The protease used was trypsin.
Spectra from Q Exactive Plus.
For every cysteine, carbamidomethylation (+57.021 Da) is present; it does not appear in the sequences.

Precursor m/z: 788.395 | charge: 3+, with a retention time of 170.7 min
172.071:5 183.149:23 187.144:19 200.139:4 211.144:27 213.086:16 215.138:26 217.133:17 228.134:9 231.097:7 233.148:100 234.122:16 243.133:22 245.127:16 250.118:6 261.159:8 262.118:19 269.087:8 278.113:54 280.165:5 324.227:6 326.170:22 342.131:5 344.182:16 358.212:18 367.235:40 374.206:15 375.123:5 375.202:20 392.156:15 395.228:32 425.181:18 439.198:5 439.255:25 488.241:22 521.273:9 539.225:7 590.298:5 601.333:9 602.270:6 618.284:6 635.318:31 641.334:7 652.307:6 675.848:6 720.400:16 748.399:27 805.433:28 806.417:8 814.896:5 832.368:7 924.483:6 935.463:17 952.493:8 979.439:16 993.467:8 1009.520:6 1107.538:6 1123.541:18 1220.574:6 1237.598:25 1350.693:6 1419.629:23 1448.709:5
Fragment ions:
215.138: y2-18
217.133: a2
233.148: y2
245.127: b2
262.118: GFG internal
344.182: y3-18
358.212: b3
374.206: PLY internal
375.202: NFL internal
392.156: NYN internal
425.181: YNF internal
521.273: b4
539.225: NYNF internal
601.333: PLYNL internal
618.284: b5-17
635.318: b5
748.399: b6
805.433: b7
935.463: b8-17
952.493: b8
1009.520: b9
1123.541: b10
1220.574: b11-17
1237.598: b11
1350.693: b12
Best match: FPLYNLGFGNNLNYNFLETL, probability 99%
Mods: none
Formula: C113H159N25O31
Matched intensity: 48%
Cleavages seen: 12 of 19
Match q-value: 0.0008
Cleavage: one end was not made by the enzyme
Residues the ladder does not order: F1-P2, N13-E18, T19-L20